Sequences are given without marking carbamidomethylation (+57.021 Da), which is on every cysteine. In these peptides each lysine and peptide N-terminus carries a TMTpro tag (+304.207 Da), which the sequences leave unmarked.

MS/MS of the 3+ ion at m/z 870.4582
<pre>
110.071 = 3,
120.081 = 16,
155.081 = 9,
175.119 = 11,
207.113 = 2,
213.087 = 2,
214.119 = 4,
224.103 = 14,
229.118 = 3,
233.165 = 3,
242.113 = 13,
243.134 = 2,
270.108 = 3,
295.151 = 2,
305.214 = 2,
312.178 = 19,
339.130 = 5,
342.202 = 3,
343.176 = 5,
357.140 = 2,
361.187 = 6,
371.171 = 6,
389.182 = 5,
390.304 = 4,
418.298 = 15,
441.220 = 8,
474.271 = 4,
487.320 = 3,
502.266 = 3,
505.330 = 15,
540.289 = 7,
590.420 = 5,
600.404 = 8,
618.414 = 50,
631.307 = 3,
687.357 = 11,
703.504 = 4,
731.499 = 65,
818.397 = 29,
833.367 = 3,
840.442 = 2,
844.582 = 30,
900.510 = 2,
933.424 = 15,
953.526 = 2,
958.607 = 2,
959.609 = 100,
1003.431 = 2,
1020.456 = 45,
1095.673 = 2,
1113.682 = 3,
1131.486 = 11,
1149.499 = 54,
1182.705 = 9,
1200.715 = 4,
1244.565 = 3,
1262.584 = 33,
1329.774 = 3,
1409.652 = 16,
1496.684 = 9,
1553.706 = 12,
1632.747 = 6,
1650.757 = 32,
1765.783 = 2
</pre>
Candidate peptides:
1) ISLLLDPGSFLESDMFVEHR (prob. 0.99)
Chemical formula: C112[13C]7H186N26[15N]2O35S
Monoisotopic mass: 2608.3532 Da
Precursor error: -0.2 ppm
Share of listed intensity explained: 94%
Organism: Rattus norvegicus
Measured neutral mass: 2608.353 Da
Order not shown by the fragments: none
Explained peaks:
<pre>
110.071 = 3 imm H,
120.081 = 16 imm F,
155.081 = 9 internal-PG,
175.119 = 11 y1,
207.113 = 2 unassigned,
213.087 = 2 internal-DP,
214.119 = 4 unassigned,
224.103 = 14 internal-PGS-H2O,
229.118 = 3 internal-LD,
233.165 = 3 unassigned,
242.113 = 13 internal-PGS,
243.134 = 2 internal-LE,
270.108 = 3 internal-DPG,
295.151 = 2 y2-NH3,
305.214 = 2 cleaved tag,
312.178 = 19 y2,
339.130 = 5 unassigned,
342.202 = 3 internal-LLD,
343.176 = 5 unassigned,
357.140 = 2 internal-DPGS,
361.187 = 6 unassigned,
371.171 = 6 unassigned,
389.182 = 5 internal-PGSF,
390.304 = 4 a1,
418.298 = 15 b1,
441.220 = 8 y3,
474.271 = 4 unassigned,
487.320 = 3 b2-H2O,
502.266 = 3 internal-PGSFL,
505.330 = 15 b2,
540.289 = 7 y4,
590.420 = 5 a3,
600.404 = 8 b3-H2O,
618.414 = 50 b3,
631.307 = 3 internal-PGSFLE,
687.357 = 11 y5,
703.504 = 4 a4,
731.499 = 65 b4,
818.397 = 29 y6,
833.367 = 3 unassigned,
840.442 = 2 unassigned,
844.582 = 30 b5,
900.510 = 2 unassigned,
933.424 = 15 y7,
953.526 = 2 unassigned,
958.607 = 2 unassigned,
959.609 = 100 b6,
1003.431 = 2 y8-NH3,
1020.456 = 45 y8,
1095.673 = 2 b8-H2O,
1113.682 = 3 b8,
1131.486 = 11 y9-H2O,
1149.499 = 54 y9,
1182.705 = 9 b9-H2O,
1200.715 = 4 b9,
1244.565 = 3 y10-H2O,
1262.584 = 33 y10,
1329.774 = 3 b10-H2O,
1409.652 = 16 y11,
1496.684 = 9 y12,
1553.706 = 12 y13,
1632.747 = 6 y14-H2O,
1650.757 = 32 y14,
1765.783 = 2 y15
</pre>

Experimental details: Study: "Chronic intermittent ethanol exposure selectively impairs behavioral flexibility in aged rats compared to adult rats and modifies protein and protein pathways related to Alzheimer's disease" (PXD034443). The sample was prepared from Rattus norvegicus. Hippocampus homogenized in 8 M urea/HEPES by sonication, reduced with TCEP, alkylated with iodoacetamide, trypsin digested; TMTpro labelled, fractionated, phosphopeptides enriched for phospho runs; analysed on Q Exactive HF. The digest was prepared with trypsin. The peptides were measured on Q Exactive HF.